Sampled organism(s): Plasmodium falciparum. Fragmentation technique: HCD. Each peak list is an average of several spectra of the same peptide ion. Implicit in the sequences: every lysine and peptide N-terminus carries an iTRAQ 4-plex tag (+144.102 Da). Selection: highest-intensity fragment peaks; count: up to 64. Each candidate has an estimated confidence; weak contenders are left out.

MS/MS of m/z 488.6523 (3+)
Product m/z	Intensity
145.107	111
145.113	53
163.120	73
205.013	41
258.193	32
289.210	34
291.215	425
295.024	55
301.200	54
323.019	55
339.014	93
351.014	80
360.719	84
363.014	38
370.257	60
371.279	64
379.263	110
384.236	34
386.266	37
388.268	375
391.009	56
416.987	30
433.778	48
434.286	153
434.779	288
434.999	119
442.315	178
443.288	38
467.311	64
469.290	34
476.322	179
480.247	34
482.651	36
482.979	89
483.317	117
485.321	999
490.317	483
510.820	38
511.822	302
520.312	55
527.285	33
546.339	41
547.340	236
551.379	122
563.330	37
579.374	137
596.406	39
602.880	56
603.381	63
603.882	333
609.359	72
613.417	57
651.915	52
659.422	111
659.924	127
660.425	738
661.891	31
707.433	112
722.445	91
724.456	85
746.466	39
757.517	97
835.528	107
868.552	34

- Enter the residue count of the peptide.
  A total of 9 residues.

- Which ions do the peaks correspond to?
  291.215: y1 +K
388.268: y2 +P
485.321: y3 +P
757.517: y4 +K
379.263: y4^2
443.288: y5^2 +Q
511.822: y6^2 +H
547.340: y7^2 +A
603.882: y8^2 +L
258.193: b1 +L
371.279: b2 +L
442.315: b3 +A
579.374: b4 +H
707.433: b5 +Q
490.317: b6^2 +K
370.257: y2-H2O
467.311: y3-H2O
868.552: y5-NH3
434.779: y5-NH3^2
551.379: a4
482.651: precursor-H2O^3
482.979: precursor-NH3^3
609.359: internal-AHQK
145.107: whole tag
483.317: precursor-NH3^3 13C

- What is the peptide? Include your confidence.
  LLAHQKPPK
Posterior probability: 0.99

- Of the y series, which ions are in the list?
  y1, y2, y3, y4, y5, y6, y7 and y8.

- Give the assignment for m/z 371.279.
  The annotation at m/z 371.279 is b2, which stands for the first 2 residues (LL), charge 1+.

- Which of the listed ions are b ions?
  b1, b2, b3, b4, b5 and b6.